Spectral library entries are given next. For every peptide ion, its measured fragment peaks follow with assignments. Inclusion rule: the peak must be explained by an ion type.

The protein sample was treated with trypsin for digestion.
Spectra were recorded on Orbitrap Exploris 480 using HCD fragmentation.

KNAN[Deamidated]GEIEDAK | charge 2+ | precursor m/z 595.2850
129.1014 100 [y1-H2O+]
130.0855 13 [y1-NH3+]
147.1118 32 [y1+]
201.1218 13 [y2-NH3+]
218.1485 50 [y2+]
226.1176 13 [b2-NH3+]
243.1430 7 [b2+]
333.1747 16 [y3+]
429.2052 14 [b4+]
462.2169 13 [y4+]
575.3007 10 [y5+]
586.7723 9 [p-NH3++]
615.2660 9 [b6+]
728.3529 5 [b7+]
761.3610 29 [y7+]
876.3883 29 [y8+]
947.4251 24 [y9+]
972.4185 14 [b9+]
1043.4453 6 [b10+]
1044.4496 6 [y10-NH3+]
1061.4692 24 [y10+]
Reliability: almost certain

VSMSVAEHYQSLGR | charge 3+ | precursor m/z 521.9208
110.0706 40 [imm(H)]
136.0751 10 [imm(Y)]
159.1118 100 [a2+]
175.1182 14 [y1+]
187.1066 86 [b2+]
191.0834 34 [SM-CO internal]
201.0676 9 [SM-H2O internal]
219.0782 39 [SM internal]
232.1395 13 [y2+]
258.1438 13 [SVA internal]
273.1336 12 [HY-CO internal]
288.0996 27 [SMS-H2O internal]
300.1338 23 [b3-H2O+]
301.1280 35 [HY internal]
306.1105 16 [SMS internal]
338.1443 14 [AEH internal]
387.1699 13 [b4-H2O+]
430.7198 71 [y7++]
432.2546 28 [y4+]
486.2337 16 [b5-H2O+]
495.2384 16 [y8++]
530.7590 52 [y9++]
560.3127 43 [y5+]
580.2909 30 [y10++]
614.8011 9 [y11-H2O++]
623.8090 62 [y11++]
689.3296 29 [y12++]
723.3743 99 [y6+]
732.8440 23 [y13++]
860.4319 90 [y7+]
989.4733 49 [y8+]
1060.5088 77 [y9+]
1159.5771 15 [y10+]
1246.6078 15 [y11+]
Reliability: almost certain

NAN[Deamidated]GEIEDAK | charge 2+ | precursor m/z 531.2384
129.1017 57 [y1-H2O+]
130.0856 18 [y1-NH3+]
147.1121 41 [y1+]
158.0914 100 [a2+]
169.0601 15 [b2-NH3+]
186.0860 49 [b2+]
218.1494 37 [y2+]
301.1133 20 [b3+]
333.1762 24 [y3+]
358.1616 11 [IED internal]
444.2049 15 [y4-H2O+]
462.2176 29 [y4+]
575.2997 28 [y5+]
761.3672 35 [y7+]
876.3868 54 [y8+]
Reliability: almost certain